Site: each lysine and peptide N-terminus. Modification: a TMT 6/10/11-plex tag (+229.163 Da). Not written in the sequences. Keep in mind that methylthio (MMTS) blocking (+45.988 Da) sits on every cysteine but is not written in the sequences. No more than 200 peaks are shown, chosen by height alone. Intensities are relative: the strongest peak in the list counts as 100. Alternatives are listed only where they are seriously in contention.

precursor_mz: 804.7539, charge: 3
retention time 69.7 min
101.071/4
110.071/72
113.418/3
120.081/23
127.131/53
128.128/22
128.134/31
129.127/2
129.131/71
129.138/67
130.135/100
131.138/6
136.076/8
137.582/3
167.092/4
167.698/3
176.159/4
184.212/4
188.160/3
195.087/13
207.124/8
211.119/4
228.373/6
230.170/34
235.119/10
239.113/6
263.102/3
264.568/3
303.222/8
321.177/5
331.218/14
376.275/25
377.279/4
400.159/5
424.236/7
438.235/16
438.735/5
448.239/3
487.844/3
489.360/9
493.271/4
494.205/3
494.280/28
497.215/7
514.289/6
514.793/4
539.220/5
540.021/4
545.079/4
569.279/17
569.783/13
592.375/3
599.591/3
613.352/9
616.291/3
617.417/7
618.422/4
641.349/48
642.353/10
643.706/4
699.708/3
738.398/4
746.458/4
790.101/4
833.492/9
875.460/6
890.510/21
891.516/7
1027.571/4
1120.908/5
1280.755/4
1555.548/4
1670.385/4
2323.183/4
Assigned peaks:
| m/z | ion |
|---|---|
| 376.28 | y(1) +K |
| 489.36 | y(2) +I |
| 617.42 | y(3) +Q |
| 746.46 | y(4) +E |
| 833.49 | y(5) +S |
| 890.51 | y(6) +G |
| 1027.57 | y(7) +H |
| 514.29 | y(7)++ |
| 331.22 | b(1) +T |
| 494.28 | b(2) +Y |
| 641.35 | b(3) +F |
| 738.40 | b(4) +P |
| 875.46 | b(5) +H |
| 438.24 | b(5)++ |
| 569.28 | b(7)++ +FD |
| 303.22 | a(1) |
| 613.35 | a(3) |
| 167.09 | int. HG-CO |
| 195.09 | int. HG |
| 207.12 | int. PH-CO |
| 211.12 | int. TH-CO |
| 235.12 | int. PH |
| 239.11 | int. TH |
| 263.10 | int. FD |
| 400.16 | int. HFD |
| 497.22 | int. PHFD |
| 101.07 | imm. Q |
| 110.07 | imm. H |
| 120.08 | imm. F |
| 136.08 | imm. Y |
| 230.17 | cleaved tag |
| 127.13 | reporter |
| 128.13 | reporter |
| 128.13 | reporter |
| 129.13 | reporter |
| 129.13 | reporter |
| 129.14 | reporter |
| 130.14 | reporter |
| 131.14 | reporter |
| 377.28 | y(1) M+1 |
| 438.74 | b(5)++ M+1 |
| 514.79 | y(7)++ M+1 |
| 569.78 | b(7)++ M+1 |
| 618.42 | y(3) M+1 |
| 642.35 | b(3) M+1 |
| 891.52 | y(6) M+1 |
Best match: TYFPHFDFTHGSEQIK (99%)
Modifications: only the fixed ones; Molecular formula: C108[13C]8H164N24[15N]2O30; Theoretical neutral mass: 2411.2316 Da; Error: +3.4 ppm; Bond coverage: 13 of 15

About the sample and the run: The sample material stems from Oryctolagus cuniculus. LV myocardium lysed in SDC/urea, TCEP/MMTS, acetone precipitation, Lys-C/trypsin digestion, TMT 10-plex labelling and pooling, high-pH reversed-phase fractionation, microflow (HALO C18, 1 mm) or nanoflow LC on Q Exactive Plus, positive mode MS2. Sample conditions: strain: New Zealand White; material: left ventricular myocardium; tmt channels: daunorubicin-treated and saline control, 3 animals each. Proteins were subjected to digestion with trypsin. How were the ions fragmented? By HCD.